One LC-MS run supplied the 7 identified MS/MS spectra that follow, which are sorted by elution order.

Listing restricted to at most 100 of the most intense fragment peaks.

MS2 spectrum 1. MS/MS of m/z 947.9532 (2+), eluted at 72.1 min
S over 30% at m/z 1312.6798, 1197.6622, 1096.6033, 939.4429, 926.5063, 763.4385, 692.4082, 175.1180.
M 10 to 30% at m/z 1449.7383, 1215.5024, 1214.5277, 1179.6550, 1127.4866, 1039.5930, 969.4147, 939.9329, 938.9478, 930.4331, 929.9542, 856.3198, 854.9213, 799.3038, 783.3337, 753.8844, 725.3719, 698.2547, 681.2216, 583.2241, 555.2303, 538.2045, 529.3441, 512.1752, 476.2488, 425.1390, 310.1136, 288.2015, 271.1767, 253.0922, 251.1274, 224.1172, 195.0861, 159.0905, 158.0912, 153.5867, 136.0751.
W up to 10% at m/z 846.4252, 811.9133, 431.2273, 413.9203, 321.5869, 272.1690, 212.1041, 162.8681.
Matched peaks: 175.12 -> y1+ +R; 288.20 -> y2+ +L; 529.34 -> y4+ +QL; 692.41 -> y5+ +Y; 763.44 -> y6+ +A; 926.51 -> y7+ +Y; 1039.59 -> y8+ +I; 1096.60 -> y9+ +G; 1197.66 -> y10+ +T; 1312.68 -> y11+ +D; 1449.74 -> y12+ +H; 725.37 -> y12++; 753.88 -> y13++ +G; 854.92 -> y15++ +SD; 583.22 -> b5+; 698.25 -> b6+ +D; 799.30 -> b7+ +T; 856.32 -> b8+ +G; 969.41 -> b9+ +I; 158.09 -> y1-NH3+; 271.18 -> y2-NH3+; 1179.66 -> y10-H2O+; 555.23 -> a5+; 938.95 -> prec-H2O++; 939.44 -> prec-NH3++; 195.09 -> internal GH; 253.09 -> internal HD; 310.11 -> internal DGH; 425.14 -> internal DGHD; 476.25 -> internal AYQL; 136.08 -> imm Y; 159.09 -> imm W
ID: WSDGHDTGIYAYQLLR - almost certain, 99%
Molecular formula: C86H123N23O26 | Error: -4.8 ppm | Bonds covered: 13 of 15 | Measured neutral mass: 1893.892 Da

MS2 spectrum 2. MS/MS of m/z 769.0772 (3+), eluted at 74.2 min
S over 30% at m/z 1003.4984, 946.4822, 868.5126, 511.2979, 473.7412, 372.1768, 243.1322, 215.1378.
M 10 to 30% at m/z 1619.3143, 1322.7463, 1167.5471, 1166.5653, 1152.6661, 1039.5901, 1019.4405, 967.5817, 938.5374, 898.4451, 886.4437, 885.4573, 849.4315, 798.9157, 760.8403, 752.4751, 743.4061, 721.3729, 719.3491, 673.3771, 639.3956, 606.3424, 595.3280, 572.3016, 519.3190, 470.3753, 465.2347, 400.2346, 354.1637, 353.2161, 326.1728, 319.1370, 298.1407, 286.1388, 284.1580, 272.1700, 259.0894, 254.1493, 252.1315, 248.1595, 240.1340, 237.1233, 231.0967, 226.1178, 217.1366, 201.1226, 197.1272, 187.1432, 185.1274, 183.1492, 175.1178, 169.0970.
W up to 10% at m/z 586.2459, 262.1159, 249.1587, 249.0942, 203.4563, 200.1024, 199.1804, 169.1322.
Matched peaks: 248.16 -> y2+ +TK; 519.32 -> y5+ +GTI; 606.34 -> y6+ +S; 721.37 -> y7+ +D; 849.43 -> y8+ +Q; 946.48 -> y9+ +P; 473.74 -> y9++; 1003.50 -> y10+ +G; 1166.57 -> y11+ +Y; 868.51 -> b8+; 967.58 -> b9+ +V; 465.23 -> y9-NH3++; 511.30 -> b10-NH3++; 885.46 -> b17-NH3++; 286.14 -> internal DAV; 586.25 -> internal PQDSGT
ID: VKEIIDAVVATYGPQDSGTITK - highly likely, 90%
Molecular formula: C102H169N25O35 | Error: -5.0 ppm | Bonds covered: 10 of 21 | Measured neutral mass: 2304.210 Da

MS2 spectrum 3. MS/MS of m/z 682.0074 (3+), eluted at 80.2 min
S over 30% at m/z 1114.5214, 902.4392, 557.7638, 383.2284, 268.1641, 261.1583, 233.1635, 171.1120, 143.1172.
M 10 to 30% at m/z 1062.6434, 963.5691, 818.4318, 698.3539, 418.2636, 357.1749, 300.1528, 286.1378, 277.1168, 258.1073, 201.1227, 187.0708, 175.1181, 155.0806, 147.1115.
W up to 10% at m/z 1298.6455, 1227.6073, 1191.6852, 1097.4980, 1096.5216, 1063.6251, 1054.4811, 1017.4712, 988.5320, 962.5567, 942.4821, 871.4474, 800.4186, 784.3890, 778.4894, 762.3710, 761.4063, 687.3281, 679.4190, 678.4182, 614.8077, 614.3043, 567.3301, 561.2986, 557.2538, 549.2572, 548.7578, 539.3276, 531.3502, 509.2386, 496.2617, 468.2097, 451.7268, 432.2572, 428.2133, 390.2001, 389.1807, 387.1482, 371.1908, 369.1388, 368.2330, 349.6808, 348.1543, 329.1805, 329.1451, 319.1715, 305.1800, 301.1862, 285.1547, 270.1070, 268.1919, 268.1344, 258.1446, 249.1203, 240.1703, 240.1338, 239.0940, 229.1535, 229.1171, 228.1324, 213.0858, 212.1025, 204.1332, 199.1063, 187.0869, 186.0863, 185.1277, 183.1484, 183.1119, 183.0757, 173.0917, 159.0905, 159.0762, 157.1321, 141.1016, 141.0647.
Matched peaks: 175.12 -> y1+ +R; 319.17 -> y3+ +GS; 432.26 -> y4+ +L; 561.30 -> y5+ +E; 698.35 -> y6+ +H; 349.68 -> y6++; 902.44 -> y8+ +GF; 451.73 -> y8++; 1017.47 -> y9+ +D; 509.24 -> y9++; 1114.52 -> y10+ +P; 557.76 -> y10++; 1227.61 -> y11+ +I; 614.30 -> y11++; 1298.65 -> y12+ +A; 261.16 -> b2+ +LF; 390.20 -> b3+ +E; 1096.52 -> y10-H2O+; 1097.50 -> y10-NH3+; 548.76 -> y10-H2O++; 549.26 -> y10-NH3++; 233.16 -> a2+; 240.13 -> internal LGS-H2O; 258.11 -> internal EAG; 258.14 -> internal LGS; 270.11 -> internal PDG; 286.14 -> internal GEV; 300.15 -> internal EVA; 348.15 -> internal FEA; 357.17 -> internal AGEV; 387.15 -> internal EAGE; 614.81 -> y11++ M+1
ID: LFEAGEVAIPDGFHELGSR - almost certain, 99%
Molecular formula: C92H138N24O29 | Error: -2.8 ppm | Bonds covered: 12 of 18 | Measured neutral mass: 2043.000 Da
Probably co-isolated: KQSEDVLAALGLGGTVTVER, 3+, precursor 681.71. Ions: 687.33 -> b6+; 761.41 -> y7+; 818.43 -> y8+; 871.45 -> b8+; 942.48 -> b9+; 988.53 -> y10+

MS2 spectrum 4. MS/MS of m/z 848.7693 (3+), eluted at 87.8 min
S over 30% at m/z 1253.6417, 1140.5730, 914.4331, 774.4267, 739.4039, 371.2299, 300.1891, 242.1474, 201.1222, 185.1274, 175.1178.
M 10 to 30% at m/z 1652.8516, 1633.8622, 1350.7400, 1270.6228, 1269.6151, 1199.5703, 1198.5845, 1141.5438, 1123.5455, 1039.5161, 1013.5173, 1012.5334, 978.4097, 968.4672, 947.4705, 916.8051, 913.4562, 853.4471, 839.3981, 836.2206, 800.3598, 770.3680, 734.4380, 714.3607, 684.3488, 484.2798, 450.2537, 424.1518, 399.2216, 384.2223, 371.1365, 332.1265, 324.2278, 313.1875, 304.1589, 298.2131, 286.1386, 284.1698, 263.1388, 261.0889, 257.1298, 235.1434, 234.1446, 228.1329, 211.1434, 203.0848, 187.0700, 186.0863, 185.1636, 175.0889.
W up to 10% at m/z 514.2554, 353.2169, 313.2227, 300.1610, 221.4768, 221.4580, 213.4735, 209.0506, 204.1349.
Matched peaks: 284.17 -> y2+ +HK; 484.28 -> y4+ +SL; 739.40 -> y7+ +PSA; 853.45 -> y8+ +N; 968.47 -> y9+ +D; 1039.52 -> y10+ +A; 1140.57 -> y11+ +T; 1253.64 -> y12+ +L; 201.12 -> b2+ +SI; 300.19 -> b3+ +V; 371.23 -> b4+ +A; 1123.55 -> y11-NH3+; 1633.86 -> y16-H2O+; 1013.52 -> y19-NH3++; 353.22 -> b4-H2O+; 286.14 -> internal DGL; 332.13 -> internal AME; 399.22 -> internal DGLL; 424.15 -> internal MEY
ID: SIVAMEYVDGLLLTADNPSASLHK - highly likely, 90%
Molecular formula: C112H182N28O37S | Error: -3.2 ppm | Bonds covered: 11 of 23 | Measured neutral mass: 2543.286 Da

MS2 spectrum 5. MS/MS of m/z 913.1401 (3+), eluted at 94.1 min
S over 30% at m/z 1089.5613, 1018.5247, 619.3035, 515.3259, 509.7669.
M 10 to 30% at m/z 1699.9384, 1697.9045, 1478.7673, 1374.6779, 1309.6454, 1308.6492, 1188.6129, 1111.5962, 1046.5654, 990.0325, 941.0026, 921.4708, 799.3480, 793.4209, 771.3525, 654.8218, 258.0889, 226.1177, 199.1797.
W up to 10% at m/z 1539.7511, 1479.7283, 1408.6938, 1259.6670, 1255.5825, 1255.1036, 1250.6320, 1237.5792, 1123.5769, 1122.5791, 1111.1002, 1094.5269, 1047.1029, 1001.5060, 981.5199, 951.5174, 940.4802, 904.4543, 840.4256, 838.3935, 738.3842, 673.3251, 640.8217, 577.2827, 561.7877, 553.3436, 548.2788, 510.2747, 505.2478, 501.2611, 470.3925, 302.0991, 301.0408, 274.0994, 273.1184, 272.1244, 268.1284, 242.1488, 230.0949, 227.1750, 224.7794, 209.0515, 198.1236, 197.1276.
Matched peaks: 515.33 -> y5+; 793.42 -> y7+ +YD; 921.47 -> y8+ +Q; 1018.52 -> y9+ +P; 509.77 -> y9++; 1089.56 -> y10+ +A; 1188.61 -> y11+ +V; 1259.67 -> y12+ +A; 1374.68 -> y13+ +D; 1697.90 -> y16+ +PLL; 242.15 -> b3+ +AGI; 1250.63 -> b12+; 904.45 -> y8-NH3+; 1001.51 -> y9-NH3+; 1111.10 -> y21-H2O++; 198.12 -> internal PQ-CO; 199.18 -> internal LL-CO; 226.12 -> internal PQ; 227.18 -> internal LL; 230.09 -> internal PC[Carbamidomethyl]-CO; 258.09 -> internal PC[Carbamidomethyl]; 1111.60 -> y21-H2O++ M+1
ID: AGIPC[Carbamidomethyl]TFVGHPLLDAVAPQYDGIGLR - highly likely, 90%
Molecular formula: C124H193N33O35S | Error: -2.7 ppm | Bonds covered: 11 of 25 | Measured neutral mass: 2736.398 Da

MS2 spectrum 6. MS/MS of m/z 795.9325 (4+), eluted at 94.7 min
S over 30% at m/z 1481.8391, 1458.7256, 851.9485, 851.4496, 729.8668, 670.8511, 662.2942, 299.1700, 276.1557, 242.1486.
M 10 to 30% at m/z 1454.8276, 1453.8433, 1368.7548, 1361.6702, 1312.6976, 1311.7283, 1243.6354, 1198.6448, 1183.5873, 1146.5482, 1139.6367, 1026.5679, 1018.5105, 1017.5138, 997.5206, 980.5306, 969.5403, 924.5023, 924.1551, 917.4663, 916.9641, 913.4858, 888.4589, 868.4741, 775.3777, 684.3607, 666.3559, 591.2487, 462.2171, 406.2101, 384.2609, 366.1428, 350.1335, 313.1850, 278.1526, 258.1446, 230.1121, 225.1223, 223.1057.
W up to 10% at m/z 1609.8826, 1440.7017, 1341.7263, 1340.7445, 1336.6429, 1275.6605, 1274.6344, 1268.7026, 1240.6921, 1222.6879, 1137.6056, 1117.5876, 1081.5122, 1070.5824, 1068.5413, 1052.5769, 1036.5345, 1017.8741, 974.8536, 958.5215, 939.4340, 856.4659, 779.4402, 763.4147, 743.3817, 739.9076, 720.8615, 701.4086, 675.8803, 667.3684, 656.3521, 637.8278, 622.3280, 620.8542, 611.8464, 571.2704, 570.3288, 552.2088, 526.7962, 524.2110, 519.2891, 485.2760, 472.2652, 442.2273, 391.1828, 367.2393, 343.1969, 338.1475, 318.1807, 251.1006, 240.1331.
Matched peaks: 276.16 -> y2+ +EK; 391.18 -> y3+ +D; 462.22 -> y4+ +A; 662.29 -> y6+ +AE; 775.38 -> y7+ +L; 888.46 -> y8+ +L; 1017.51 -> y9+ +E; 1146.55 -> y10+ +E; 1274.63 -> y11+ +K; 637.83 -> y11++; 1361.67 -> y12+ +S; 1458.73 -> y13+ +P; 729.87 -> y13++; 980.53 -> y26+++; 242.15 -> b2+ +LQ; 299.17 -> b3+ +G; 1481.84 -> b13+; 1609.88 -> b14+ +Q; 258.14 -> y2-H2O+; 1440.70 -> y13-H2O+; 720.86 -> y13-H2O++; 225.12 -> b2-NH3+; 1137.61 -> b10-NH3+; 1453.84 -> a13+; 313.19 -> internal PSK; 318.18 -> internal GIF; 343.20 -> internal LTQ; 442.23 -> internal PSKE; 571.27 -> internal PSKEE; 1018.51 -> y9+ M+1
ID: LQGIFQVRPDILTQIPSKEELLAEADEK - almost certain, 99%
Molecular formula: C142H234N36O46 | Error: -2.2 ppm | Bonds covered: 15 of 27 | Measured neutral mass: 3179.701 Da

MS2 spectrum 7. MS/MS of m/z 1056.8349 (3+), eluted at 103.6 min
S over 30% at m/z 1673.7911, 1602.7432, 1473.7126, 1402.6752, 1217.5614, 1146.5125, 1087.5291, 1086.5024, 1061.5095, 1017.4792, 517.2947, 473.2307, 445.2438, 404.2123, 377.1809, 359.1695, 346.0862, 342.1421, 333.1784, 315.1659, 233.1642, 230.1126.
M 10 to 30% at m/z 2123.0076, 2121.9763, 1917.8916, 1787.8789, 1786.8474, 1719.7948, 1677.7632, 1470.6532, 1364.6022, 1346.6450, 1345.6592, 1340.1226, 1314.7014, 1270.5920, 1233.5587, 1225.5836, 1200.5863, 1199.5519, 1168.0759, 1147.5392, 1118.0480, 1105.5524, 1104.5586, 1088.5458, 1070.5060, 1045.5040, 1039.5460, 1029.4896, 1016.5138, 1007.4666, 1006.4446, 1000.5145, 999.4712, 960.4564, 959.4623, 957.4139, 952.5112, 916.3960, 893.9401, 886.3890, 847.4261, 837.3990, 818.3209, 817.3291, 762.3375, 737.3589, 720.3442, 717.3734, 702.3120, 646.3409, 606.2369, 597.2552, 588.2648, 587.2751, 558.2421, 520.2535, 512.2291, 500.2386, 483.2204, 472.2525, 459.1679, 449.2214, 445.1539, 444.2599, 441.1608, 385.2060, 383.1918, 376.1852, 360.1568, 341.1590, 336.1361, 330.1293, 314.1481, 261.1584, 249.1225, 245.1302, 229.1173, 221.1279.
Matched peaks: 333.18 -> y3+ +EGK; 404.21 -> y4+ +A; 517.29 -> y5+ +I; 646.34 -> y6+ +E; 717.37 -> y7+ +A; 960.46 -> y9+ +NE; 1017.48 -> y10+ +G; 1146.51 -> y11+ +E; 1217.56 -> y12+ +A; 1345.66 -> y13+ +K; 1402.68 -> y14+ +G; 1473.71 -> y15+ +A; 737.36 -> y15++; 1602.74 -> y16+ +E; 1673.79 -> y17+ +A; 837.40 -> y17++; 893.94 -> y18++ +L; 959.46 -> y19++ +M; 1061.51 -> y21++ +GF; 1118.05 -> y22++ +L; 1340.12 -> y26++; 230.11 -> b2+ +QT; 377.18 -> b3+ +F; 315.17 -> y3-H2O+; 999.47 -> y10-H2O+; 500.24 -> y10-H2O++; 1199.55 -> y12-H2O+; 359.17 -> b3-H2O+; 360.16 -> b3-NH3+; 472.25 -> b4-H2O+; 587.28 -> b5-H2O+; 588.26 -> b5-NH3+; 702.31 -> b6-H2O+; 817.33 -> b7-H2O+; 818.32 -> b7-NH3+; 916.40 -> b8-H2O+; 1029.49 -> b9-H2O+; 1086.50 -> b10-H2O+; 1364.60 -> b12-H2O+; 1677.76 -> b15-H2O+; 221.13 -> internal TF-CO; 229.12 -> internal ID; 233.16 -> internal FI-CO; 245.13 -> internal ML; 249.12 -> internal TF; 261.16 -> internal FI; 330.13 -> internal DDV; 336.14 -> internal GFM; 346.09 -> internal DDD; 376.19 -> internal FID; 385.21 -> internal DVLG; 445.15 -> internal DDDV; 449.22 -> internal LGFM; 459.17 -> internal IDDD
ID: QTFIDDDVLGFMLAEAGKAEGNEAEIAEGK - almost certain, 99%
Molecular formula: C137H214N34O50S | Error: -4.4 ppm | Bonds covered: 21 of 29 | Measured neutral mass: 3167.483 Da

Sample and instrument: The sample was obtained from Nitrospira moscoviensis. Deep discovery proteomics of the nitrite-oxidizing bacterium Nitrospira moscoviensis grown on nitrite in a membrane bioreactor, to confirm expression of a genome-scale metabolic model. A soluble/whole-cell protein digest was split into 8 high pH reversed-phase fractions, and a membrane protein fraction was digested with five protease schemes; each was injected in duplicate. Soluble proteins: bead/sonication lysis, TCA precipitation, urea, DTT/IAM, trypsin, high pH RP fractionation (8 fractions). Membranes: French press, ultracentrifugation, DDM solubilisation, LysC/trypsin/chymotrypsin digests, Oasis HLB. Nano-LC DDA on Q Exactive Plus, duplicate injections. enzyme=trypsin.